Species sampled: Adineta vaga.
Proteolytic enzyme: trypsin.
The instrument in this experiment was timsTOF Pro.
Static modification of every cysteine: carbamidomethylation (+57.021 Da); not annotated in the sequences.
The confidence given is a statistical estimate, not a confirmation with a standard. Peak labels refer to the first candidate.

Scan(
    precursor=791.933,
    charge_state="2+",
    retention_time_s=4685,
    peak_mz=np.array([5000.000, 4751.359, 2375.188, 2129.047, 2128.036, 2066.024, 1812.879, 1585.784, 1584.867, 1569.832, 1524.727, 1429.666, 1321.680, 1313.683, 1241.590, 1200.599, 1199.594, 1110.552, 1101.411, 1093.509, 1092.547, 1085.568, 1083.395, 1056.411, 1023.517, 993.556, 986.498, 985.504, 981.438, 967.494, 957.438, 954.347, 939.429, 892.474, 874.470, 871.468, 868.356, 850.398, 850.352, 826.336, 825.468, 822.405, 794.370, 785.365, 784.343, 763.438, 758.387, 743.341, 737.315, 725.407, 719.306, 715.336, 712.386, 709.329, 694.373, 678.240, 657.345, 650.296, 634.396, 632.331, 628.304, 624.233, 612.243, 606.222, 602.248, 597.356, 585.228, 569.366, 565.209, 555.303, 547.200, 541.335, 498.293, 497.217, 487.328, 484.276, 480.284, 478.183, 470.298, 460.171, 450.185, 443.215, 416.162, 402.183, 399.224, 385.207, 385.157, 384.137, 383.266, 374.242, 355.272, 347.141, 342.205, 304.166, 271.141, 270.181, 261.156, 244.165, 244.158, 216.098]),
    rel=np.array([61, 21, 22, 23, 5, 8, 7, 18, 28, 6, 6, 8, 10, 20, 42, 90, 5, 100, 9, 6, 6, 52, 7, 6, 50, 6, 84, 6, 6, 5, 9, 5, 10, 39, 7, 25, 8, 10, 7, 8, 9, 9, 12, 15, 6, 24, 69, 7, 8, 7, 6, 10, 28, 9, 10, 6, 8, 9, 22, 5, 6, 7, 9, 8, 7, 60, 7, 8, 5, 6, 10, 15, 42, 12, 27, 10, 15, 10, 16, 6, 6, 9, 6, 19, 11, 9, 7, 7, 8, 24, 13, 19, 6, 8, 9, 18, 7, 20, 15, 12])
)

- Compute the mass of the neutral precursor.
  1581.851 Da, the result of (m/z minus 1.00728) times 2.

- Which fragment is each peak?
  244.165 y2 +PK
541.335 y5 +PSI
758.387 y7 +CG
871.468 y8 +L
986.498 y9 +D
1085.568 y10 +V
1200.599 y11 +D
1313.683 y12 +L
657.345 y12++
270.181 b3 +VGL
383.266 b4 +L
498.293 b5 +D
597.356 b6 +V
712.386 b7 +D
825.468 b8 +L
985.504 b9 +C
480.284 b5-H2O
694.373 b7-H2O
967.494 b9-H2O
1321.680 b13-H2O
355.272 a4
470.298 a5
569.366 a6
342.205 LLD internal
399.224 GLLD internal
443.215 LDVD internal

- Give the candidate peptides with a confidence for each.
  VGLLDVDLCGPSIPK 99%